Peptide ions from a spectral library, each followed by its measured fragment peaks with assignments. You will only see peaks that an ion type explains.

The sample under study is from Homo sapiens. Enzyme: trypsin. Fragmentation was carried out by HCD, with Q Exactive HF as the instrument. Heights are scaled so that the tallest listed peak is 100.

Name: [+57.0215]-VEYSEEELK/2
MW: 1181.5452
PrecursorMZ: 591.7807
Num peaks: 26
102.0554 3 immonium E
129.1023 100 a1+
130.0864 3 y1-NH3+
136.0758 8 immonium Y
147.1131 8 y1+
217.0809 3 internal-SE
242.1862 9 y2-H2O+
258.1446 33 a2+
259.0919 3 internal-EE
260.1970 7 y2+
286.1395 15 b2+
371.2294 4 y3-H2O+
388.1337 2 internal-EEE
389.2396 2 y3+
449.2053 2 b3+
475.1645 3 internal-SEEE
500.2783 2 y4-H2O+
509.1865 2 internal-EYSE
518.2812 4 y4+
647.3312 3 y5+
665.2872 2 b5+
734.3532 10 y6+
879.4009 2 y7-H2O+
897.4180 30 y7+
1008.4455 2 y8-H2O+
1026.4644 11 y8+
Chance of being right: 0.85

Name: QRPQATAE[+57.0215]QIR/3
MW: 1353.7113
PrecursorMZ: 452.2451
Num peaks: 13
101.0713 30 a1+
158.0929 15 y1-NH3+
175.1192 100 y1+
268.1383 22 b2-NH3+
288.2028 20 y2+
416.2621 37 y3+
423.2240 21 y7++
493.2505 17 b4-NH3+
510.2784 24 b4+
581.3167 24 b5+
602.3257 52 y4+
673.3609 69 y5+
774.4103 29 y6+
Chance of being right: 0.90